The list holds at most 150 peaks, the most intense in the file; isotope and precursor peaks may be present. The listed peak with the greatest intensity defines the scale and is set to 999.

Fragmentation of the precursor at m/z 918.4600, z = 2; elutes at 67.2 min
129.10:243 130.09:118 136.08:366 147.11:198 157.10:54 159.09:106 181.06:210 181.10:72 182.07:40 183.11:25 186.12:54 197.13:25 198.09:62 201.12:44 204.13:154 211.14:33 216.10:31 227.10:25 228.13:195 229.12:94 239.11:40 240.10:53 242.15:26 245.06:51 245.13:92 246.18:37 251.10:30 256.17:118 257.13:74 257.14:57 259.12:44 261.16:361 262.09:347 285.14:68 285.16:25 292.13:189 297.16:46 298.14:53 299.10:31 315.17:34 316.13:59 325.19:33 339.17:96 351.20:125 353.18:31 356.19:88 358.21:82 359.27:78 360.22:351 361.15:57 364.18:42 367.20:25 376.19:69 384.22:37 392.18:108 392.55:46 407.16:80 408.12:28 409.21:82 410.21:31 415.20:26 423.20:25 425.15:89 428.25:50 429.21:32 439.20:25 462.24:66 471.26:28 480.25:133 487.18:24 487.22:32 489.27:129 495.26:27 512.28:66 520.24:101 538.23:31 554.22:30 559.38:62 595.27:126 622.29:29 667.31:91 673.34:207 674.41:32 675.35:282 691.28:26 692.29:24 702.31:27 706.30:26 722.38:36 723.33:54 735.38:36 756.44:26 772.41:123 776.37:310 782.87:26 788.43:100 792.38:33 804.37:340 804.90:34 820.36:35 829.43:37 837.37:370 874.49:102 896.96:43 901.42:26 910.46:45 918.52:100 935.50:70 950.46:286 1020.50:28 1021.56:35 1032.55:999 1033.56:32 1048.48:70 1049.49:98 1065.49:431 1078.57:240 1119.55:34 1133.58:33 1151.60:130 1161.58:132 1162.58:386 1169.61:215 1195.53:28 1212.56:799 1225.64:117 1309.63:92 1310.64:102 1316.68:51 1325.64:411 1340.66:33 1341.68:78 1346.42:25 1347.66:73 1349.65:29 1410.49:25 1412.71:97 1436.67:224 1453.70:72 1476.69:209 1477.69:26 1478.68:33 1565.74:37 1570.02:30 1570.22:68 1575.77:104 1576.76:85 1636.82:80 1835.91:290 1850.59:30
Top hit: LDYQFHPFIWEVGGK
Confidence in the match: 0.99
Molecular formula: C90H122N20O22
Calculated monoisotopic mass: 1834.9043 Da
Bonds covered: 13 of 14
From protein: L-ascorbate 6-phosphate lactonase (ulaG, A0A0B7GSZ2)
Position in protein: 319-333
Stretches of unproven order: L1-D2
Annotated peaks: y9 at 1032.55, imm Y at 136.08, y3 at 261.16, y4 at 360.22, b6 at 804.37, a6 at 776.37, precursor at 1835.91, y6 at 675.35, y1-H2O at 129.10, y10 at 1169.61, b11 at 1476.69, int(PFIWE) at 673.34, y1 at 147.11, y2 at 204.13, b9 at 1161.58, y10-H2O at 1151.60, y5 at 489.27, int(PFIWEV) at 772.41, y1-NH3 at 130.09, b3 at 392.18, imm W at 159.09, b12 at 1575.77, b4 at 520.24, y7 at 788.43, b2 at 229.12, b5 at 667.31, b12 isotope at 1576.76, int(PFI) at 358.21, int(DYQ) at 407.16, b10 at 1347.66, y8 at 935.50, y2-H2O at 186.12, y11 at 1316.68, a2 at 201.12, a9 at 1133.58, int(IWE) at 429.21, y9 isotope at 1033.56, int(DYQF) at 554.22, y5-H2O at 471.26, b7 at 901.42, int(WEV) at 415.20, b11 isotope at 1477.69, int(YQF) at 439.20
Likely co-fragmented peptide: GVVQQIFDINQDEGFK, charge 2, m/z 918.96; its peaks: b2 at 157.10, b3 at 256.17, y3 at 351.20, b4 at 384.22, y4 at 480.25, b5 at 512.28, y5 at 595.27, y6 at 723.33, y7 at 837.37, y8 at 950.46, y9 at 1065.49, y10 at 1212.56, y11 at 1325.64, y12 at 1453.70

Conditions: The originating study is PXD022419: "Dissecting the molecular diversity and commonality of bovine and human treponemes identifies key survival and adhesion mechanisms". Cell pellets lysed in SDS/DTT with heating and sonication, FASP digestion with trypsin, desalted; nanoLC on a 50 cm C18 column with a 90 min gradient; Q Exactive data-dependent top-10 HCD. Experimental condition: organism: Treponema phagedenis; material: cell pellet. The peptides come from proteins digested with trypsin. Mass spectrometer: Q Exactive.